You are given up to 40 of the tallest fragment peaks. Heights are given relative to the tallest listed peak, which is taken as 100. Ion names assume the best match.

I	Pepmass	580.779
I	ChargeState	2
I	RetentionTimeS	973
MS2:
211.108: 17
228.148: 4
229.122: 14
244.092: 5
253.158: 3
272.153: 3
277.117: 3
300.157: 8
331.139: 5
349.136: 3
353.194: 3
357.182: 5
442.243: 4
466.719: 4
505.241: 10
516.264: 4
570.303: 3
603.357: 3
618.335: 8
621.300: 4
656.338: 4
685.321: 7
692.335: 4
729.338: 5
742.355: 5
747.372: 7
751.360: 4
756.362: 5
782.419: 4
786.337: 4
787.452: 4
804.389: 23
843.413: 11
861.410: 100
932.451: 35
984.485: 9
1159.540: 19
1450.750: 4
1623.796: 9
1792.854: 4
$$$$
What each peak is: 861.410 y9, 932.451 y10, 804.389 y8, 211.108 b2-H2O, 229.122 b2, 843.413 y9-H2O, 505.241 y5, 984.485 b10, 300.157 b3, 618.335 y6, 747.372 y7, 244.092 internal GGE, 357.182 b4, 656.338 b7, 516.264 y11++, 466.719 y10++, 442.243 internal IRGD, 349.136 y4
Match: (+42.01)-SVAGGEIRGDTG, probability 0.99
Modified residues: acetylation on the N-terminus
Formula: C46H77N15O20
Backbone bonds with an ion: 9 of 11
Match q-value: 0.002
From protein: dCTP pyrophosphatase 1 (DCTPP1, Q9H773)

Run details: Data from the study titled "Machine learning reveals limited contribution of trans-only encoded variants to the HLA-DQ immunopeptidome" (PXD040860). The sample material stems from Homo sapiens. HLA-DQ-bound peptides were purified with an HLA-DQ-specific antibody from 16 HLA-homozygous B lymphoblastoid cell lines covering 14 frequent HLA-DQ molecules. The data were used to train and evaluate a peptide presentation predictor and to test whether trans-only HLA-DQ alpha/beta variants contribute to the HLA-DQ immunopeptidome. Each cell line's eluate was fractionated by reversed-phase HPLC, and each fraction was run separately. Recorded for this sample: run type: fraction series; strain: IHW09043; material: HLA-homozygous B lymphoblastoid cells; medium: RPMI with 15% fetal bovine serum and sodium pyruvate; extract: HLA-DQ-bound peptides (SPVL3 antibody affinity eluate); fraction: RP-HPLC fraction 16. The peptides under study were measured in the absence of a protease digestion step. The instrument in this experiment was TripleTOF 5600.